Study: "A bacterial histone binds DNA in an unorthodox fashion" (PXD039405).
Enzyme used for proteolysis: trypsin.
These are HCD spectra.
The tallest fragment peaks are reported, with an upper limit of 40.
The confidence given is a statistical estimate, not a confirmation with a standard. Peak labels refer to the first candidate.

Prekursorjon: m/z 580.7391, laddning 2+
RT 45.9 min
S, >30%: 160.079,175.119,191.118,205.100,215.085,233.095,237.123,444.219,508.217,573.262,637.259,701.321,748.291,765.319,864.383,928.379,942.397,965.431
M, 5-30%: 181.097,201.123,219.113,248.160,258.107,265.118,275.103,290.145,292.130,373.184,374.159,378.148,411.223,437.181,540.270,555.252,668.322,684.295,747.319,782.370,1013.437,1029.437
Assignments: y1 = 175.12 | a2 = 205.10 | b2-18 = 215.09 | b2 = 233.10 | internal-TY-28 = 237.12 | internal-QE = 258.11 | internal-TY = 265.12 | y2 = 290.15 | internal-YQ = 292.13 | y3-64 = 373.18 | y6-18(2+) = 374.16 | b3-18 = 378.15 | y3 = 437.18 | y4-64 = 444.22 | y4 = 508.22 | y5-64 = 573.26 | y5 = 637.26 | y6-64 = 701.32 | y6-17 = 748.29 | y6 = 765.32 | y7-64 = 864.38 | y7 = 928.38 | y8-64 = 965.43 | y8 = 1029.44
Rank 1: MTYQEAM[Oxidation]DR
Assignment confidence: 99%
Modifications: oxidation on M7; Molecular formula: C46H73N13O18S2; Calculated mass: 1159.4638 Da; Intensity explained: 73%; Cleavages seen: 8 of 8; Protein: Aspartate--tRNA(Asp/Asn) ligase (aspS, Q6MI59); Organism: Bdellovibrio bacteriovorus; Precursor neutral mass: 1159.464 Da
Likely also present: FAC[Carbamidomethyl]NQEYTK, charge 2, m/z 580.76; its peaks: b2 = 219.11 | y2 = 248.16 | y3 = 411.22 | y5 = 668.32 | y6 = 782.37 | y7 = 942.40 | y8 = 1013.44